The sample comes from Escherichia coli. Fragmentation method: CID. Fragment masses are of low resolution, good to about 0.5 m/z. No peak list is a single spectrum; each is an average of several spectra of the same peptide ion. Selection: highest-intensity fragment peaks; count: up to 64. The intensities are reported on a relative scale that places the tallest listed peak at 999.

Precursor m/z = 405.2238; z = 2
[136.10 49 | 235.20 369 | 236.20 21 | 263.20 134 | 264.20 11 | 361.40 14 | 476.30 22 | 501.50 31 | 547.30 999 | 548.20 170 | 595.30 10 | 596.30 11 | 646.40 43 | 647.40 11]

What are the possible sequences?
YVADLTK
Chance of being right: 0.99
Close rivals: n/a

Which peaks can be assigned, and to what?
235.20: a2
263.20: b2
476.30: y4
547.30: y5
548.20: y5 M+1
646.40: y6
647.40: y6 M+1

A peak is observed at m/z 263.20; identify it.
At m/z 263.20 the ion is b2, which denotes the first 2 residues (YV), charge 1+.

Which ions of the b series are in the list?
b2.

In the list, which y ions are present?
y4, y5 and y6.

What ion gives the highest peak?
m/z 547.30 is assigned as y5, that is, the last 5 residues (ADLTK), charge 1+.